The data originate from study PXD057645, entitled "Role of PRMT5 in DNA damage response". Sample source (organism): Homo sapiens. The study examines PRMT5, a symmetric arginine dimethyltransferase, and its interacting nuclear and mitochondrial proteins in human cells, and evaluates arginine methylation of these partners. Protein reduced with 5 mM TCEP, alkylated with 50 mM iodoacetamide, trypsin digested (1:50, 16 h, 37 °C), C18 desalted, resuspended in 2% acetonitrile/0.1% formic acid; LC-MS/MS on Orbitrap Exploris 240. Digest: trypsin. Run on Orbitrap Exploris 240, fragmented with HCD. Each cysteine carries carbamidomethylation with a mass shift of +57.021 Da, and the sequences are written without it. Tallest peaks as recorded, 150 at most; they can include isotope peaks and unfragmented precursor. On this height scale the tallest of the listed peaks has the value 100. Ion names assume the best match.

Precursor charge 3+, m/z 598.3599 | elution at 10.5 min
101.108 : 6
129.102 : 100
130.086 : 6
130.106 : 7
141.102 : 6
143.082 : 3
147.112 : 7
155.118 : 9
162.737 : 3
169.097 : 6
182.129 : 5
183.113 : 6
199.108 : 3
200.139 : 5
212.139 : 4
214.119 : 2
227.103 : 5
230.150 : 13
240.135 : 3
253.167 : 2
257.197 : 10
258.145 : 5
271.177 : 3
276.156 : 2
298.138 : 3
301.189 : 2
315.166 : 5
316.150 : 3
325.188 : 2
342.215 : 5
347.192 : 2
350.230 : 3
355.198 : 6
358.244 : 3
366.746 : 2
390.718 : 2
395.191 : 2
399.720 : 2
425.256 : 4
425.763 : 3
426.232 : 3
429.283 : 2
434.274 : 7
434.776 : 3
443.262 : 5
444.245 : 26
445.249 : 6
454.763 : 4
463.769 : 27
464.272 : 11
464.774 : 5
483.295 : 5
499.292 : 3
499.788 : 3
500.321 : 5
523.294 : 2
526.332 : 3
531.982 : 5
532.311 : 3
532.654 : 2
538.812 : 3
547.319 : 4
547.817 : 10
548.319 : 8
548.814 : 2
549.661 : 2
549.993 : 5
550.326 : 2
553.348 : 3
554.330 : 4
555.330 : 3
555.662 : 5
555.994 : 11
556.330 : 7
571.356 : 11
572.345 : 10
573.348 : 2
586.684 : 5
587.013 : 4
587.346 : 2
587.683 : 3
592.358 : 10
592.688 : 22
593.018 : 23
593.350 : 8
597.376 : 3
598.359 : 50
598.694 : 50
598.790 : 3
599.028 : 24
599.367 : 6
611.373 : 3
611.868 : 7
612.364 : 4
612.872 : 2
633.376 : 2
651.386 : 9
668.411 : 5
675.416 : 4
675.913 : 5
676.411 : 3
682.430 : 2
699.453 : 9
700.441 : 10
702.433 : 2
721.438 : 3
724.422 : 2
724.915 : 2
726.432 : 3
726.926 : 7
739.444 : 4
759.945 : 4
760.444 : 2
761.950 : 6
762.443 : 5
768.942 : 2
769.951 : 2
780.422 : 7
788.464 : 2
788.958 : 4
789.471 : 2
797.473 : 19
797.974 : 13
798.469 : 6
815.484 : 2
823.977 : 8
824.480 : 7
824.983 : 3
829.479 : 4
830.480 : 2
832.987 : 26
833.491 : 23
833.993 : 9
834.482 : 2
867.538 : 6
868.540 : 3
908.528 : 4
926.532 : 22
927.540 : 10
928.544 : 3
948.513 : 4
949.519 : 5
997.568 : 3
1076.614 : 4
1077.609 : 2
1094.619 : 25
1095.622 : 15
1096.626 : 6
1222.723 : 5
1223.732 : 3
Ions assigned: 101.108 a1 | 129.102 y1-H2O | 130.086 y1-NH3 | 130.106 y1-H2O M+1 | 141.102 internal-PA-CO | 143.082 internal-AA | 147.112 y1 | 169.097 internal-PA | 182.129 b2-H2O | 183.113 b2-NH3 | 199.108 internal-PE-CO | 200.139 b2 | 212.139 internal-TK-H2O | 214.119 internal-AAA | 227.103 internal-PE | 230.150 internal-TK | 253.167 b3-H2O | 257.197 internal-KK | 258.145 y2-H2O | 271.177 b3 | 276.156 y2 | 298.138 internal-APE | 301.189 internal-ATK | 315.166 internal-AAAT | 325.188 b4-NH3 | 342.215 b4 | 347.192 y3 | 350.230 b7²⁺ | 355.198 internal-PEK | 358.244 internal-TKK | 395.191 internal-PAPE | 425.256 b5-H2O | 426.232 b5-NH3 | 429.283 internal-ATKK | 434.274 b9²⁺ | 434.776 b9²⁺ M+1 | 443.262 b5 | 444.245 y4 | 445.249 y4 M+1 | 454.763 y8-H2O²⁺ | 463.769 y8²⁺ | 464.272 y8²⁺ M+1 | 464.774 y8²⁺ M+2 | 483.295 internal-PEKK | 499.292 y9²⁺ | 531.982 y15³⁺ | 538.812 b11-NH3²⁺ | 547.319 b11²⁺ | 547.817 y10²⁺ | 548.319 y10²⁺ M+1 | 553.348 b6-H2O | 554.330 b6-NH3 | 555.330 b6-NH3 M+1 | 555.662 y16³⁺ | 571.356 b6 | 572.345 y5 | 573.348 y5 M+1 | 592.358 p-H2O³⁺ | 592.688 p-NH3³⁺ | 593.018 p-NH3³⁺ M+1 | 593.350 p-NH3³⁺ M+2 | 598.359 p³⁺ | 598.694 p³⁺ M+1 | 599.028 p³⁺ M+2 | 599.367 p³⁺ M+3 | 611.373 b12²⁺ | 611.868 y11²⁺ | 612.364 y11²⁺ M+1 | 651.386 internal-PAPEKK | 675.416 b13²⁺ | 675.913 y12²⁺ | 676.411 y12²⁺ M+1 | 682.430 b7-NH3 | 699.453 b7 | 700.441 y6 | 726.432 y13²⁺ | 761.950 y14²⁺ | 788.464 y15-H2O²⁺ | 788.958 y15-NH3²⁺ | 797.473 y15²⁺ | 797.974 y15²⁺ M+1 | 798.469 y15²⁺ M+2 | 823.977 b16²⁺ | 824.480 b16²⁺ M+1 | 824.983 b16²⁺ M+2 | 829.479 y7 | 830.480 y7 M+1 | 832.987 y16²⁺ | 833.491 y16²⁺ M+1 | 833.993 y16²⁺ M+2 | 867.538 b9 | 868.540 b9 M+1 | 908.528 y8-H2O | 926.532 y8 | 927.540 y8 M+1 | 928.544 y8 M+2 | 997.568 y9 | 1076.614 b11-NH3 | 1077.609 b11-NH3 M+1 | 1094.619 y10 | 1095.622 y10 M+1 | 1096.626 y10 M+2 | 1222.723 y11 | 1223.732 y11 M+1
Interpretation: KAAATKKPAPEKKPAEK, probability 99%
Chemical formula: C80H141N23O23 | Explained intensity: 85% | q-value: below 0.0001 | Neutral mass: 1792.058 Da